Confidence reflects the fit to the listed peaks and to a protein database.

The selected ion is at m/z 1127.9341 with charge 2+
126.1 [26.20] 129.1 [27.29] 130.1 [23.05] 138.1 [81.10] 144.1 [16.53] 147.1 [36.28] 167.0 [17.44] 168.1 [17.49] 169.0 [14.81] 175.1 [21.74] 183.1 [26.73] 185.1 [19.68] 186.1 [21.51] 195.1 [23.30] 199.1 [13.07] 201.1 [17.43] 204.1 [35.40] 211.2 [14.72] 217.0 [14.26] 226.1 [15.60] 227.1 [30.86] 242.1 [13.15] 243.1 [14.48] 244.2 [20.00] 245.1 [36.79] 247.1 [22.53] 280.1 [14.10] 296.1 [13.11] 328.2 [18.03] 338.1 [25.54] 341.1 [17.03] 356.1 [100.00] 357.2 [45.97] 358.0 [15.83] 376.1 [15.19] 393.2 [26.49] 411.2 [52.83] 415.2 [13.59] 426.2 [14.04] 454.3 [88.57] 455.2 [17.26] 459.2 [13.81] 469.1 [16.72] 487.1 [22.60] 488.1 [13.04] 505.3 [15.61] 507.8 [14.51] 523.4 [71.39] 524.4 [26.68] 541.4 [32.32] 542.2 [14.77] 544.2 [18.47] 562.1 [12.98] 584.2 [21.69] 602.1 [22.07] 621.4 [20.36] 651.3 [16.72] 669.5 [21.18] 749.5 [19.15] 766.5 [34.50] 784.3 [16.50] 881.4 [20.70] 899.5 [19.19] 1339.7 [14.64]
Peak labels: 129.1 [y1-H2O], 147.1 [y1], 199.1 [a2], 227.1 [b2], 242.1 [y2-H2O], 328.2 [a3], 338.1 [b3-H2O], 356.1 [b3], 426.2 [y4-H3PO4], 459.2 [a4], 469.1 [b4-H2O], 487.1 [b4], 523.4 [y5-H3PO4], 524.4 [y5-H3PO4 isotope], 584.2 [b5-H2O], 602.1 [b5], 621.4 [y5], 651.3 [y6-H3PO4], 749.5 [y6], 766.5 [y7-H3PO4], 881.4 [y8-H3PO4], 1339.7 [y12-H3PO4]
What it could be:
1. [-17.0265]-QDEMDESDDDLDDKPS[+79.9663]PIK (low, 60%)
2. [-17.0265]-QDEMDES[+79.9663]DDDLDDKPSPIK (very low, 35%)
Protein match: Arf-GAP with SH3 domain, ANK repeat and PH domain-containing protein 1 (Asap1, Q9QWY8)

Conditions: Sample species: Mus musculus. The mass spectrometer used for acquisition was Orbitrap Fusion Lumos. Fragments were measured at unit resolution, so match them within 0.5 m/z.